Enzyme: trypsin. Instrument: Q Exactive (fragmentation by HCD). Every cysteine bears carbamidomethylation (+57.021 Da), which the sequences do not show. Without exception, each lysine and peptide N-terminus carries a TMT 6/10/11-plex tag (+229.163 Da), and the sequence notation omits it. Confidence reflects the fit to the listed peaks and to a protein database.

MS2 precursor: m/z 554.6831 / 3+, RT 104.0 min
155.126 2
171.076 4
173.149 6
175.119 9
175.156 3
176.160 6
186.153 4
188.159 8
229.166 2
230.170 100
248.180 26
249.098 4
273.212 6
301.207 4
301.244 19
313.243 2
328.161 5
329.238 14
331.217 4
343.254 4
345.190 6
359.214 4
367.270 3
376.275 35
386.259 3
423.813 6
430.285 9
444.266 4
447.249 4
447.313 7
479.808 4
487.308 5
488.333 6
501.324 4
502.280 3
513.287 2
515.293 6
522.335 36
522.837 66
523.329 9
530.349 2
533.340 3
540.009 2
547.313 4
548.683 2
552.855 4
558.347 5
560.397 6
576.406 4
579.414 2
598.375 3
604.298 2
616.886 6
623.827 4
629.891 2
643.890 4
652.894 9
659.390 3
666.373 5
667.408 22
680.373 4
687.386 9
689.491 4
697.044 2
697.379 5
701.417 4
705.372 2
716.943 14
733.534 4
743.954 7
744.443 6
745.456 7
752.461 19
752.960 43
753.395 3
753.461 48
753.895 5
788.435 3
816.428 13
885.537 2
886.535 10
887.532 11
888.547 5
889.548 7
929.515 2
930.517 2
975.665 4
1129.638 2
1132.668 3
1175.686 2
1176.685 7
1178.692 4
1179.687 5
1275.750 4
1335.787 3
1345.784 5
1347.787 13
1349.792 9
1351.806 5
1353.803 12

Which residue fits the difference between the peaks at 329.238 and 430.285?
Between the peaks lies a gap of 101.047, matching threonine (T), for which the residue mass is 101.048.

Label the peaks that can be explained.
y1 at 376.28, y2 at 733.53, y2(2+) at 367.27, y3(2+) at 423.81, y4 at 975.67, y4(2+) at 488.33, y5(2+) at 552.86, y6(2+) at 616.89, y7(2+) at 667.41, b1 at 329.24, b2 at 430.29, b3 at 558.35, b4 at 687.39, b5 at 816.43, b6 at 929.52, b7(2+) at 643.89, a1 at 301.24, a3 at 530.35, a4 at 659.39, a5 at 788.44, p-H2O(3+) at 548.68, tag ion at 230.17, b6 iso1 at 930.52

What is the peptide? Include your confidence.
VTQEEIKK (0.99)

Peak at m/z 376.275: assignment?
The ion observed at m/z 376.275 is y1. It represents the last residue (K), charge 1+.